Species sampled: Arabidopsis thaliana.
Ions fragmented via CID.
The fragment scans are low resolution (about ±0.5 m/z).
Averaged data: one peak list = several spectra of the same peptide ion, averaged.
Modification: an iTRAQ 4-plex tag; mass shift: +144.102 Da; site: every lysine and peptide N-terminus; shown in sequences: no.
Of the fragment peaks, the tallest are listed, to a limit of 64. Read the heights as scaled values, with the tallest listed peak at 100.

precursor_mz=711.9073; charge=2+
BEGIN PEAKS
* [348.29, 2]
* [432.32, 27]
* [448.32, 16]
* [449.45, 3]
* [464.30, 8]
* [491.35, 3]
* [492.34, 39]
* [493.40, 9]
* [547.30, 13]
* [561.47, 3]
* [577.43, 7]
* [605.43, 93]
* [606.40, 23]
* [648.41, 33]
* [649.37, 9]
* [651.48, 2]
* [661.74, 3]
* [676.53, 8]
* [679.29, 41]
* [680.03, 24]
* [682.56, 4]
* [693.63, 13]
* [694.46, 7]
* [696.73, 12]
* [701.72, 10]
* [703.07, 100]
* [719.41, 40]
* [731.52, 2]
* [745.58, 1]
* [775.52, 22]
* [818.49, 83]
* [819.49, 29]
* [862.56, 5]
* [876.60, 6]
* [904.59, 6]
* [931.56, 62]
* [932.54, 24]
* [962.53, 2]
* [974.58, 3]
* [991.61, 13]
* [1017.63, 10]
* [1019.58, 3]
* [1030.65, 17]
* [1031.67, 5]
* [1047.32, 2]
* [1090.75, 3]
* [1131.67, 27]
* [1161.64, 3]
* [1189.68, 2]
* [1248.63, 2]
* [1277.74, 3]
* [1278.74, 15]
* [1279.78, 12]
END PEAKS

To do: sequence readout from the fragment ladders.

The 2+ precursor ion, m/z 711.9073, has neutral mass 1421.800 Da.

Starting from water plus a proton (19.018), the y series reads from the C-terminus:
y ion 432.32: +413.30 = residues left unassigned
y ion 547.30: +114.98 = D
y ion 648.41: +101.11 = T
y ion 719.41: +71.00 = A
y ion 818.49: +99.08 = V
y ion 931.56: +113.07 = L/I
y ion 1030.65: +99.09 = V
y ion 1131.67: +101.02 = T
The gap from the last y ion to the whole peptide (MH+) is 291.14, which corresponds to F with the terminal +144.10

b series read N-terminus first; origin at a proton (1.007):
b ion 492.34: +491.33 = residues left unassigned
b ion 605.43: +113.09 = L/I
b ion 775.52: +170.09 = a gap (could be A + V, or G + L/I, in either order)
b ion 876.60: +101.08 = T
b ion 991.61: +115.01 = D
b ion 1090.75: +99.14 = V
b ion 1161.64: +70.89 = A
Delta mass, final b ion to full peptide (MH+ minus water): 243.16 = a gap (could be D + Q, or E + N, or G + W, or R + S, in either order)

Sequence with mass gaps: FTVLVATDVA(243.16 Da). Leu and Ile weigh the same, so both are written L.

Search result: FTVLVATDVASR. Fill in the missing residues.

243.16: SR, 243.133 by calculation
Calculated mass 1421.800 Da; observed 1421.800 Da.

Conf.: secure, 99%
What each peak is: 703.07 is parent-H2O++, 605.43 is b4, 818.49 is y8, 931.56 is y9, 719.41 is y7, 492.34 is b3, 648.41 is y6, 819.49 is y8 M+1, 432.32 is y4, 1131.67 is y11, 932.54 is y9 M+1, 606.40 is b4 M+1, 775.52 is b6, 1030.65 is y10, 547.30 is y5, 991.61 is b8, 649.37 is y6 M+1, 493.40 is b3 M+1, 676.53 is a5, 464.30 is a3, 577.43 is a4, 876.60 is b7, 1031.67 is y10 M+1, 1161.64 is b10, 974.58 is b8-NH3, 1090.75 is b9